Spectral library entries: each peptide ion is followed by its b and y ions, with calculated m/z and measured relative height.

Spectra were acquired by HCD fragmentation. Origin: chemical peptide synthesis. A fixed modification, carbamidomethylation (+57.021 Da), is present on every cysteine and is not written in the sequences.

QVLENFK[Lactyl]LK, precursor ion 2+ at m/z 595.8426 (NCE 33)
    mass=147.113;height=303 (y1)
    mass=228.134;height=258 (b2)
    mass=260.197;height=240 (y2)
    mass=341.218;height=72 (b3)
    mass=460.313;height=284 (y3)
    mass=470.261;height=56 (b4)
    mass=482.279;height=29 (y7²⁺)
    mass=522.790;height=589 (b8²⁺)
    mass=607.381;height=241 (y4)
    mass=721.424;height=569 (y5)
    mass=850.467;height=647 (y6)
    mass=931.488;height=100 (b7)
    mass=963.551;height=1000 (y7)
    mass=1044.572;height=249 (b8)
    mass=1062.619;height=82 (y8)

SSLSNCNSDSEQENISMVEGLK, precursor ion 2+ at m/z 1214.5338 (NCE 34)
    mass=147.113;height=281 (y1)
    mass=260.197;height=132 (y2)
    mass=288.155;height=156 (b3)
    mass=317.218;height=530 (y3)
    mass=446.261;height=656 (y4)
    mass=489.230;height=124 (b5)
    mass=545.329;height=481 (y5)
    mass=676.370;height=253 (y6)
    mass=763.402;height=1000 (y7)
    mass=876.486;height=256 (y8)
    mass=990.529;height=339 (y9)
    mass=1119.571;height=198 (y10)
    mass=1247.630;height=133 (y11)
    mass=1578.732;height=157 (y14)

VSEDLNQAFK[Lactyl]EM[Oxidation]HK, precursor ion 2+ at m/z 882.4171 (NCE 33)
    mass=147.113;height=299 (y1)
    mass=187.108;height=428 (b2)
    mass=284.172;height=253 (y2)
    mass=316.150;height=140 (b3)
    mass=431.177;height=473 (b4)
    mass=431.207;height=421 (y3)
    mass=560.250;height=548 (y4)
    mass=610.790;height=182 (y9²⁺)
    mass=760.366;height=593 (y5)
    mass=907.434;height=939 (y6)
    mass=978.471;height=1000 (y7)
    mass=1106.530;height=388 (y8)
    mass=1220.573;height=589 (y9)

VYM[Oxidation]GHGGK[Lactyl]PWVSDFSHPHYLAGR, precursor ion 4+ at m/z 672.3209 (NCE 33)
    mass=175.119;height=83 (y1)
    mass=232.140;height=33 (y2)
    mass=263.139;height=40 (b2)
    mass=303.178;height=43 (y3)
    mass=358.696;height=28 (y6²⁺)
    mass=407.222;height=95 (y7²⁺)
    mass=410.174;height=51 (b3)
    mass=416.262;height=74 (y4)
    mass=434.210;height=21 (b11³⁺)
    mass=459.711;height=58 (b8²⁺)
    mass=475.751;height=59 (y8²⁺)
    mass=508.237;height=65 (b9²⁺)
    mass=519.267;height=36 (y9²⁺)
    mass=579.325;height=129 (y5)
    mass=592.802;height=156 (y10²⁺)
    mass=601.277;height=73 (b10²⁺)
    mass=604.255;height=42 (b5)
    mass=650.315;height=91 (y11²⁺)
    mass=650.811;height=50 (b11²⁺)
    mass=693.831;height=572 (y12²⁺)
    mass=694.327;height=408 (b12²⁺)
    mass=716.384;height=90 (y6)
    mass=718.298;height=57 (b7)
    mass=740.696;height=32 (y19³⁺)
    mass=743.365;height=288 (y13²⁺)
    mass=808.715;height=36 (y21³⁺)
    mass=813.437;height=1000 (y7)
    mass=836.405;height=132 (y14²⁺)
    mass=863.069;height=36 (y22³⁺)
    mass=884.931;height=170 (y15²⁺)
    mass=918.414;height=455 (b8)
    mass=950.495;height=110 (y8)
    mass=1037.528;height=60 (y9)
    mass=1184.596;height=27 (y10)
    mass=1201.546;height=63 (b10)
    mass=1256.579;height=18 (b22²⁺)
    mass=1299.623;height=20 (y11)
    mass=1300.614;height=25 (b11)
    mass=1386.655;height=73 (y12)
    mass=1387.646;height=57 (b12)
    mass=1485.723;height=24 (y13)

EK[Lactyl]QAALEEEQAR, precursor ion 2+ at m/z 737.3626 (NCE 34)
    mass=175.119;height=1000 (y1)
    mass=246.156;height=59 (y2)
    mass=330.166;height=300 (b2)
    mass=374.215;height=116 (y3)
    mass=458.225;height=96 (b3)
    mass=503.257;height=152 (y4)
    mass=529.262;height=45 (b4)
    mass=600.299;height=39 (b5)
    mass=632.300;height=292 (y5)
    mass=761.342;height=604 (y6)
    mass=874.427;height=792 (y7)
    mass=945.464;height=907 (y8)
    mass=1016.501;height=927 (y9)
    mass=1144.559;height=905 (y10)

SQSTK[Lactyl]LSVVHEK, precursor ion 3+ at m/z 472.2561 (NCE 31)
    mass=147.113;height=381 (y1)
    mass=207.111;height=25 (y3²⁺)
    mass=216.098;height=769 (b2)
    mass=256.645;height=53 (y4²⁺)
    mass=276.155;height=202 (y2)
    mass=302.650;height=38 (b5²⁺)
    mass=303.130;height=81 (b3)
    mass=306.179;height=26 (y5²⁺)
    mass=349.695;height=126 (y6²⁺)
    mass=359.193;height=89 (b6²⁺)
    mass=413.214;height=567 (y3)
    mass=506.295;height=203 (y8²⁺)
    mass=512.283;height=353 (y4)
    mass=556.819;height=127 (y9²⁺)
    mass=600.335;height=247 (y10²⁺)
    mass=604.294;height=89 (b5)
    mass=611.351;height=236 (y5)
    mass=698.383;height=1000 (y6)
    mass=811.467;height=580 (y7)
    mass=1011.583;height=120 (y8)
    mass=1199.663;height=6 (y10)

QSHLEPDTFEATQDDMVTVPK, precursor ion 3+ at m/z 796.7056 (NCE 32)
    mass=147.113;height=280 (y1)
    mass=244.166;height=1000 (y2)
    mass=343.234;height=94 (y3)
    mass=346.672;height=33 (b6²⁺)
    mass=353.157;height=10 (b3)
    mass=404.185;height=53 (b7²⁺)
    mass=444.282;height=106 (y4)
    mass=454.709;height=87 (b8²⁺)
    mass=466.241;height=112 (b4)
    mass=528.243;height=29 (b9²⁺)
    mass=543.350;height=39 (y5)
    mass=567.279;height=88 (y10²⁺)
    mass=592.765;height=182 (b10²⁺)
    mass=595.283;height=130 (b5)
    mass=678.807;height=122 (b12²⁺)
    mass=789.417;height=41 (y7)
    mass=807.363;height=80 (b7)
    mass=904.444;height=121 (y8)
    mass=908.411;height=145 (b8)
    mass=1032.503;height=148 (y9)
    mass=1055.479;height=103 (b9)
    mass=1121.502;height=25 (b20²⁺)
    mass=1133.551;height=66 (y10)
    mass=1184.522;height=24 (b10)
    mass=1204.588;height=80 (y11)
    mass=1484.665;height=41 (b13)

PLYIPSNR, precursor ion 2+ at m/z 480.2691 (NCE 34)
    mass=175.119;height=252 (y1)
    mass=211.144;height=575 (b2)
    mass=237.127;height=18 (y4²⁺)
    mass=289.162;height=17 (y2)
    mass=374.207;height=319 (b3)
    mass=376.194;height=22 (y3)
    mass=473.247;height=875 (y4)
    mass=487.292;height=17 (b4)
    mass=584.344;height=17 (b5)
    mass=586.331;height=287 (y5)
    mass=749.394;height=1000 (y6)
    mass=862.478;height=370 (y7)